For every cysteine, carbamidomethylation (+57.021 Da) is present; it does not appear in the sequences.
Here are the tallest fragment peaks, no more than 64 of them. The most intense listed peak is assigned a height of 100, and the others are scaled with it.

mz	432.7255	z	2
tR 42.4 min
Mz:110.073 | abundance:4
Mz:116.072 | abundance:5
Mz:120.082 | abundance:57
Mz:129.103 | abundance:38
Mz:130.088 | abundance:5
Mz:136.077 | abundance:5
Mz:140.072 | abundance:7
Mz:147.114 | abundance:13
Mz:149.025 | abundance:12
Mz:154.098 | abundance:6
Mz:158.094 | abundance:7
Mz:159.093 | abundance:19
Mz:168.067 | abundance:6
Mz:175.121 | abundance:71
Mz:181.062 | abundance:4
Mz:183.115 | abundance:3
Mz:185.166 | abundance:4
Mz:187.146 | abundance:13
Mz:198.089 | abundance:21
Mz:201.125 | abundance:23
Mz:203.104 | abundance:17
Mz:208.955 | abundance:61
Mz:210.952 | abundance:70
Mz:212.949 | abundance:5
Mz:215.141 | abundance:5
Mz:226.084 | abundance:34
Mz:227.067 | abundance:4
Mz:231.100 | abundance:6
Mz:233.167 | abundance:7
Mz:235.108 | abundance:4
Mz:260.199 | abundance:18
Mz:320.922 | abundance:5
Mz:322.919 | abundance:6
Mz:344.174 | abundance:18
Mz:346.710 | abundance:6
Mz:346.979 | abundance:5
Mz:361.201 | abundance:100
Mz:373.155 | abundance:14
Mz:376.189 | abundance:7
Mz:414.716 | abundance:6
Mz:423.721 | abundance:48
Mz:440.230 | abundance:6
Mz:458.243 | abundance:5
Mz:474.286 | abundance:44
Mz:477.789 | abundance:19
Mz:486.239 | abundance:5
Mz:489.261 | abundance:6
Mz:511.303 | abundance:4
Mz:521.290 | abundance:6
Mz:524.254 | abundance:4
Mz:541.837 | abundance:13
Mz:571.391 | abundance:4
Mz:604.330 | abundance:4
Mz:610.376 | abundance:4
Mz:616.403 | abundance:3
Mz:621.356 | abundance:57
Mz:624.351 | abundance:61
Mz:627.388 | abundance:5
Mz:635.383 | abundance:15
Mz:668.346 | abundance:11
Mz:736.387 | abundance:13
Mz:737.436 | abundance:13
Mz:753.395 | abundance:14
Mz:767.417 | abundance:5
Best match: QDFLWR
Probability: 0.99
Molecular formula: C41H57N11O10
Precursor mass error: +8.6 ppm
Explained intensity: 46%
Bond coverage: 5 of 5
Species: Homo sapiens
Explained peaks:
mz,ion
361.20,y2+
175.12,y1+
120.08,immonium F
621.36,y4+
423.72,prec-H2O++
474.29,y3+
226.08,b2-H2O+
159.09,immonium W
344.17,y2-NH3+
373.16,b3-H2O+
736.39,y5+
376.19,internal DFL
158.09,y1-NH3+
486.24,b4-H2O+
227.07,b2-NH3+
604.33,y4-NH3+

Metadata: The sample comes from Homo sapiens. Peptides were produced with trypsin as the protease. Fragmentation was done with HCD.